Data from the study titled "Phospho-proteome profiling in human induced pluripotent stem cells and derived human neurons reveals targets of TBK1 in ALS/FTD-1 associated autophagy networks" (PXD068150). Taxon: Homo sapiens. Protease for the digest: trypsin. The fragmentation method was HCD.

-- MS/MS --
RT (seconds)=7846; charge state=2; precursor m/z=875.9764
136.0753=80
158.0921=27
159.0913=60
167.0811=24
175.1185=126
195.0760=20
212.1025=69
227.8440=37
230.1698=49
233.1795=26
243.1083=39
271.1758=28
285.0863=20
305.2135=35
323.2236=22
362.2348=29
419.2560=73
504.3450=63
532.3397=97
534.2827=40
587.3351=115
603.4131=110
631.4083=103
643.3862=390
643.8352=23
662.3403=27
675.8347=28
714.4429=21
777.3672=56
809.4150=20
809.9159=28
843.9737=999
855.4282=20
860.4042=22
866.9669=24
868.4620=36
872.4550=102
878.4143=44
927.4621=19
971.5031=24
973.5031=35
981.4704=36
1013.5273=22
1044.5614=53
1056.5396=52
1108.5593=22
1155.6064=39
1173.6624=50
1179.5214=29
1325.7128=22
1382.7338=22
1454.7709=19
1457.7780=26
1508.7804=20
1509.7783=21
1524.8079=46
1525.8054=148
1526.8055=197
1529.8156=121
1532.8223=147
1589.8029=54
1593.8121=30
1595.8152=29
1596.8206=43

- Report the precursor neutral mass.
  The value is 1749.938 Da, the product of (m/z − 1.00728) and 2.

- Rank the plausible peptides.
  1. (tmtpro)-GGIVM(ox)TNDGNAILR | 99%

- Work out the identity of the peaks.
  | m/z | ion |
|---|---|
| 158.0921 | y1-17 |
| 175.1185 | y1 |
| 243.1083 | internal GNA |
| 271.1758 | y2-17 |
| 305.2135 | tag ion |
| 362.2348 | b1 |
| 419.2560 | b2 |
| 504.3450 | a3 |
| 532.3397 | b3 |
| 603.4131 | a4 |
| 631.4083 | b4 |
| 643.3862 | y6 |
| 714.4429 | b5-64 |
| 843.9737 | precursor-64(2+) |
| 855.4282 | y8-17 |
| 866.9669 | precursor-18(2+) |
| 872.4550 | y8 |
| 973.5031 | y9 |
| 1044.5614 | b8-64 |
| 1056.5396 | y10-64 |
| 1108.5593 | b8 |
| 1155.6064 | y11-64 |
| 1325.7128 | y13-64 |

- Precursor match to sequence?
  The error is +0.8 ppm, given a calculated m/z of 875.9757.